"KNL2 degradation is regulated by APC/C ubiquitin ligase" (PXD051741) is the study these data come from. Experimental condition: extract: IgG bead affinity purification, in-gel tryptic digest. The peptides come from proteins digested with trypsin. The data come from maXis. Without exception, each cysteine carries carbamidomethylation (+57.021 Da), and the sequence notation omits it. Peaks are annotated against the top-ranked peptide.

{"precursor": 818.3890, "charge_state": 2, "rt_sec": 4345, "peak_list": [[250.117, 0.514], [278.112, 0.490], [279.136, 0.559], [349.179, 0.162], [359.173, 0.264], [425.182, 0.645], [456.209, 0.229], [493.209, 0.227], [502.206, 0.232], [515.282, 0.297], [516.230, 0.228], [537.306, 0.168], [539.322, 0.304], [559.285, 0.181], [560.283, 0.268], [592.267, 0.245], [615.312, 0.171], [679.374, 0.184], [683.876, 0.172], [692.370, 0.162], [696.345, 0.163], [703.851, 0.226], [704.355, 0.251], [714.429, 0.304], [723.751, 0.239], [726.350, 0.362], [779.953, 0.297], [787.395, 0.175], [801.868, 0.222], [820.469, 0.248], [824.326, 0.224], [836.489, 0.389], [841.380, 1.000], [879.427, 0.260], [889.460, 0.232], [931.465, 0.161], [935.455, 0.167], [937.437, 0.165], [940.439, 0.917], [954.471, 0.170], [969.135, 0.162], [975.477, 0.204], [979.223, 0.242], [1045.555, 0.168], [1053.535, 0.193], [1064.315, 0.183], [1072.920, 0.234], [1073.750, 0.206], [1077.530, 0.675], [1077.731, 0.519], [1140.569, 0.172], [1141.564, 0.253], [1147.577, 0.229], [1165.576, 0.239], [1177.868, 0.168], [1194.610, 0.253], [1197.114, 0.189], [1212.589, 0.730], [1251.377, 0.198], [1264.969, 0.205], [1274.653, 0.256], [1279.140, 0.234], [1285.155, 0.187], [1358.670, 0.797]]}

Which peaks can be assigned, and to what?
y6 (726.350), y7 (841.380), y8 (940.439), y9 (1053.535), y10 (1140.569), y12 (1358.670), b2 (278.112), b3 (425.182), b6 (696.345), a2 (250.117)

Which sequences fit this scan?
{"NYFASLVDFMVSDK": "99%"}

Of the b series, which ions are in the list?
b2, b3 and b6.

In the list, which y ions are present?
y6, y7, y8, y9, y10 and y12.

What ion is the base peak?
Ion: y7. m/z: 841.380. Corresponds to the last 7 residues (DFMVSDK), charge 1+.

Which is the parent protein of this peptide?
Exocyst complex component SEC3A (SEC3A, Q9SX85), residues 395 to 408 (not unique: other genes encoding it, 3).